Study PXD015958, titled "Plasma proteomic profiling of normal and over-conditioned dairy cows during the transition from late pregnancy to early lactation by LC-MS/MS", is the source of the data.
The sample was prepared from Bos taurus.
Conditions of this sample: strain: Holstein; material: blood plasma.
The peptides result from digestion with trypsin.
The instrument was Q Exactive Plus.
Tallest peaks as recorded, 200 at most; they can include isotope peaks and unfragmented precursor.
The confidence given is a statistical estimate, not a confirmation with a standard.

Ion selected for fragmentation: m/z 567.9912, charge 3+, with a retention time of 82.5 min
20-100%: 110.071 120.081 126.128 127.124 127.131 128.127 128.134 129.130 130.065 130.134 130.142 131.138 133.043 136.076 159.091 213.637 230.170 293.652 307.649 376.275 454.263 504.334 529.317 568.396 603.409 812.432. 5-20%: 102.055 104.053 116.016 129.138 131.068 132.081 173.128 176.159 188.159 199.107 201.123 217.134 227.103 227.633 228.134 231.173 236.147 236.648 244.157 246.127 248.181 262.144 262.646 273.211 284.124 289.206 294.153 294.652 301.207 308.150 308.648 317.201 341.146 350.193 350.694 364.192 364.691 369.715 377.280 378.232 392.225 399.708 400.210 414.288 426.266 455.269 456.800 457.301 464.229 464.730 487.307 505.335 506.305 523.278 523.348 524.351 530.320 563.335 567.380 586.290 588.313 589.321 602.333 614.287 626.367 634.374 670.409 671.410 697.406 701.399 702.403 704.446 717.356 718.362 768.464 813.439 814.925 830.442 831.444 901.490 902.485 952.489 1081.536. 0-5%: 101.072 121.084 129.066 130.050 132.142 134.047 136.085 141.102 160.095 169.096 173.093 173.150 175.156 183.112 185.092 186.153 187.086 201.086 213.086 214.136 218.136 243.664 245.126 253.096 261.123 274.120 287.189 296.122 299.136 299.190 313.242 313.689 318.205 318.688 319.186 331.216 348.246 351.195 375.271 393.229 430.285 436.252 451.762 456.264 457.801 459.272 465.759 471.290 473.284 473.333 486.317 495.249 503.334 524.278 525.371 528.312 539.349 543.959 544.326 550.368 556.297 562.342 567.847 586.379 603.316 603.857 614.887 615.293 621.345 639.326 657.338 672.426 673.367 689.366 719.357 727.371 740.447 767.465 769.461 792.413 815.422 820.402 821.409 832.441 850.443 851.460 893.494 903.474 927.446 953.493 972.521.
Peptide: [TMT6plex]-ALDPADWTVQK[TMT6plex]
Confidence: 99%
Other contenders: none
Modifications: a TMT 6/10/11-plex tag on the N-terminus and a TMT 6/10/11-plex tag on K11
Share of listed intensity explained: 46%
Bond coverage: 10 of 10
Precursor neutral mass: 1700.952 Da
Residues the ladder does not order: none
Matched peaks: 376.275 is y1, 504.334 is y2, 603.409 is y3, 704.446 is y4, 301.207 is b1, 414.288 is b2, 529.317 is b3, 626.367 is b4, 697.406 is b5, 812.432 is b6, 487.307 is y2-NH3, 244.157 is y2-NH3++, 586.379 is y3-NH3, 1081.536 is b8-H2O, 273.211 is a1, 284.124 is internal DPA, 101.072 is Q immonium, 159.091 is W immonium, 230.170 is whole tag, 126.128 is reporter, 127.124 is reporter, 127.131 is reporter, 128.127 is reporter, 128.134 is reporter, 129.130 is reporter, 129.138 is reporter, 130.134 is reporter, 130.142 is reporter, 131.138 is reporter, 132.142 is reporter isotope, 160.095 is W immonium isotope, 231.173 is whole tag isotope, 377.280 is y1 isotope, 505.335 is y2 isotope, 530.320 is b3 isotope, 813.439 is b6 isotope
Looks chimeric with: [TMT6plex]-TQEELTPFFK[TMT6plex], 3+, precursor 566.66. Ions: 459.272 is b2, 588.313 is b3, 670.409 is y3, 717.356 is b4, 767.465 is y4, 830.442 is b5